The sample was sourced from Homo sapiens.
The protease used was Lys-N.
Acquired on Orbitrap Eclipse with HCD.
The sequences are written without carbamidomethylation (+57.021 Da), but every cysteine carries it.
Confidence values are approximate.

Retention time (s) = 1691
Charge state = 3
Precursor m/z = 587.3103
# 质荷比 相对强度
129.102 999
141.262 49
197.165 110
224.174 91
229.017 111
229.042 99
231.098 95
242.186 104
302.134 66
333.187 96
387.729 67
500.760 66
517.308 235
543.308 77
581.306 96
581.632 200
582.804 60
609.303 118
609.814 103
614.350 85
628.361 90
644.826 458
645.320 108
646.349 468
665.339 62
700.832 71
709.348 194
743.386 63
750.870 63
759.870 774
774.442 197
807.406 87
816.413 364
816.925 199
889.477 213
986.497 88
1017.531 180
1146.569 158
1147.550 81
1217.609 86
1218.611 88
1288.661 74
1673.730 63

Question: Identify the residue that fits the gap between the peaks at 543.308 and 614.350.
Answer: The distance between the peaks is 71.042, which fits the residue mass of alanine (A), 71.037.

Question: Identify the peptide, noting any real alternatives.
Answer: KLTEAAEQN[+0.9840]KEAIRSA, probability 98%

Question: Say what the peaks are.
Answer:
224.17,b2-18
231.10,int. TE
242.19,b2
302.13,int. TEA
333.19,y3
387.73,y7^2
500.76,y9-17^2
517.31,y5
543.31,b5
581.31,precursor-18^3
581.63,precursor-17^3
609.30,y11^2
614.35,b6
644.83,y12^2
646.35,y6
700.83,y13-17^2
709.35,y13^2
743.39,b7
750.87,y14-18^2
759.87,y14^2
774.44,y7
807.41,y15-18^2
816.41,y15^2
889.48,y8
1017.53,y9
1146.57,y10
1217.61,y11
1218.61,y11+i
1288.66,y12